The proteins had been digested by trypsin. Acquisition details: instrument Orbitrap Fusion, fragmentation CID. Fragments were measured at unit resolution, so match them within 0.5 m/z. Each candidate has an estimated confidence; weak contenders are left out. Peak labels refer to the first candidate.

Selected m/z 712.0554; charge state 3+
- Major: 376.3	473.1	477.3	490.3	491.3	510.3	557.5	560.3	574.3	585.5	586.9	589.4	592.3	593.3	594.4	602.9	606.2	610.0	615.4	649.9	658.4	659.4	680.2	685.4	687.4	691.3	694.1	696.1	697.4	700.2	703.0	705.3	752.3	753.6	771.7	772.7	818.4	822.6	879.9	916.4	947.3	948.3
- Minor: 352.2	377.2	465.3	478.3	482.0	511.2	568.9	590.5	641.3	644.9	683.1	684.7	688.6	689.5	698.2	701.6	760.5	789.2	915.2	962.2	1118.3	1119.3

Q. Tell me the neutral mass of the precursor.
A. Neutral mass: 2133.144 Da; formula: (m/z − 1.00728) × 3.

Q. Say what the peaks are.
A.
* 649.9 = b10-H2O(2+) or y10-H2O(2+)
* 615.4 = b9(2+)
* 592.3 = y3
* 879.9 = b14(2+)
* 771.7 = b12(2+)
* 477.3 = y2
* 705.3 = y4
* 376.3 = y1
* 594.4 = y9(2+)
* 557.5 = b3
* 658.4 = b4
* 574.3 = y3-H2O
* 818.4 = b5
* 593.3 = y3 13C
* 585.5 = y9-H2O(2+)
* 586.9 = b8(2+)
* 482.0 = y7(2+)
* 377.2 = y1 13C
* 478.3 = y2 13C
* 789.2 = y12(2+)

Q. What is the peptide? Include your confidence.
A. (+229.16)-DVITC(+57.02)EPQGSLIDTK(+229.16) [almost certain, 99%]

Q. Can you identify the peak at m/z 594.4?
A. The identity of the m/z 594.4 peak is y9(2+): the last 9 residues (PQGSLIDTK), charge 2+.

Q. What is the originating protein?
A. Mediator of RNA polymerase II transcription subunit 12 (MED12, Q93074), residues 1647 to 1661.

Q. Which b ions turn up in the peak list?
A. b3, b4, b5, b8, b9, b12 and b14.